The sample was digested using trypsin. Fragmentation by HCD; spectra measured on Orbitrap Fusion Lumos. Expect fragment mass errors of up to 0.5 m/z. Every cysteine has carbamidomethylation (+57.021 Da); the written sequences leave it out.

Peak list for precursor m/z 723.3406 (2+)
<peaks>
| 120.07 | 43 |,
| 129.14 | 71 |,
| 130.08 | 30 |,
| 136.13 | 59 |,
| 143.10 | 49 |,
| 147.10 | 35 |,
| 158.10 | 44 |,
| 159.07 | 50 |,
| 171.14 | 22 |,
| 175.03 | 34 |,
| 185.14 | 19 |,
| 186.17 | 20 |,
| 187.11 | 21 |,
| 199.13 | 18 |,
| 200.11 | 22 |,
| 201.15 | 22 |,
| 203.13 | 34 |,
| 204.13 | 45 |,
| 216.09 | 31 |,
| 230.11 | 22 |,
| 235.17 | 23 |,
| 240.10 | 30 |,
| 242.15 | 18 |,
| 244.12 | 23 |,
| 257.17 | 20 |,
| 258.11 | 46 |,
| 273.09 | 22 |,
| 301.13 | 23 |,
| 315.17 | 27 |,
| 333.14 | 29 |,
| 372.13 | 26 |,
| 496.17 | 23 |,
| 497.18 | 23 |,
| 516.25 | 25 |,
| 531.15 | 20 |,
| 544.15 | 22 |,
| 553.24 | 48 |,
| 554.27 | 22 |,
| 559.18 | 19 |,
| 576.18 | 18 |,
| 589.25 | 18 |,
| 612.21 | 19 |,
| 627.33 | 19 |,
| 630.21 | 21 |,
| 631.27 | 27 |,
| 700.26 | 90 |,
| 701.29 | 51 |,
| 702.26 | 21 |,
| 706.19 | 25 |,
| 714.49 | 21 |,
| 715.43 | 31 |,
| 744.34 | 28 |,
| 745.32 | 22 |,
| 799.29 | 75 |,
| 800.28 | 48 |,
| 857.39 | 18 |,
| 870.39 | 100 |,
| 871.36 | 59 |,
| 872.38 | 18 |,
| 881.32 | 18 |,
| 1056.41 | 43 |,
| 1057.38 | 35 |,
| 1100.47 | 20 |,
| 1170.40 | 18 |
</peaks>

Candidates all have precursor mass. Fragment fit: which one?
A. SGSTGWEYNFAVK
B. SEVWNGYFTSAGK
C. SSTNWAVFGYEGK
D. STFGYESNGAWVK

C; SSTNWAVFGYEGK. A count of matched b and y ions gives 5 for A, 2 for B, 12 for C and 1 for D.

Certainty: 99%
Fragment matches: 147.10 (y1 +K); 204.13 (y2 +G); 333.14 (y3 +E); 496.17 (y4 +Y); 553.24 (y5 +G); 700.26 (y6 +F); 799.29 (y7 +V); 870.39 (y8 +A); 1056.41 (y9 +W); 1170.40 (y10 +N); 175.03 (b2 +SS); 576.18 (b5 +TNW); 129.14 (y1-H2O); 186.17 (y2-H2O); 187.11 (y2-NH3); 315.17 (y3-H2O); 258.11 (b3-H2O); 372.13 (b4-H2O); 559.18 (b5-NH3); 630.21 (b6-NH3); 714.49 (precursor-H2O++); 120.07 (F immonium); 136.13 (Y immonium); 159.07 (W immonium); 554.27 (y5 13C); 701.29 (y6 13C); 800.28 (y7 13C); 871.36 (y8 13C); 1057.38 (y9 13C)